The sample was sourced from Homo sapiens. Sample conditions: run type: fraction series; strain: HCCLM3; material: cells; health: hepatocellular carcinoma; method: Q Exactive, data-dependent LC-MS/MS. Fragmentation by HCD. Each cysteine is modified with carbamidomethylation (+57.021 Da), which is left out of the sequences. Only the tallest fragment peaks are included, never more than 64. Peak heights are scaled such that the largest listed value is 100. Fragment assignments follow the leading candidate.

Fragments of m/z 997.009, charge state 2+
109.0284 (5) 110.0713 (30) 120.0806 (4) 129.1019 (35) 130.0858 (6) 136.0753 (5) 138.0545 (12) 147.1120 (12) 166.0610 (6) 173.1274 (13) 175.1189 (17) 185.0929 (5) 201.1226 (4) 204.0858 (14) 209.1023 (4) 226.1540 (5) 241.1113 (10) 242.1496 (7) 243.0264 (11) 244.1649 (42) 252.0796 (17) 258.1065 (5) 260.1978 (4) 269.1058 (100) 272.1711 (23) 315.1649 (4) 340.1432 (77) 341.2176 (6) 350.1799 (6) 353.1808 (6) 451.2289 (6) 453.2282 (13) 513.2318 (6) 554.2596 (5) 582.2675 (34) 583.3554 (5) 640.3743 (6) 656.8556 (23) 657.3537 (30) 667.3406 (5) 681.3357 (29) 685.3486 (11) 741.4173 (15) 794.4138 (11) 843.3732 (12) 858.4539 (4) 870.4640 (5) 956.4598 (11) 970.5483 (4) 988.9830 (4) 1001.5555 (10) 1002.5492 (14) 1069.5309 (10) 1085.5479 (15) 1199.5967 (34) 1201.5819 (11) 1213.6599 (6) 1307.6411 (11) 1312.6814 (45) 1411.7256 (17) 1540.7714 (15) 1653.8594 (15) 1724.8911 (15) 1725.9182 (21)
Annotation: 175.1189 is y1 +R | 272.1711 is y2 +P | 583.3554 is y5 +PTL | 640.3743 is y6 +G | 741.4173 is y7 +T | 870.4640 is y8 +E | 1085.5479 is y10 +SQ | 1199.5967 is y11 +N | 1312.6814 is y12 +L | 656.8556 is y12 2+ | 1540.7714 is y14 +EV | 1653.8594 is y15 +L | 1724.8911 is y16 +A | 269.1058 is b2 +MH | 340.1432 is b3 +A | 453.2282 is b4 +L | 582.2675 is b5 +E | 681.3357 is b6 +V | 794.4138 is b7 +L | 241.1113 is a2 | 209.1023 is internal-HA | 258.1065 is internal-QE | 315.1649 is internal-LNS | 451.2289 is internal-HALE | 110.0713 is imm(H) | 657.3537 is y12 2+ M+1
Suggested sequence: MHALEVLNSQETGPTLPR
Estimated probability: 99%
Other contenders: n/a
Modifications: none | Formula: C85H141N25O28S | Theoretical neutral mass: 1992.0099 Da | Explained intensity: 60% | Cleavages seen: 13 of 17 | Protein match: Protein enabled homolog (ENAH, Q8N8S7) | Neutral mass: 1992.003 Da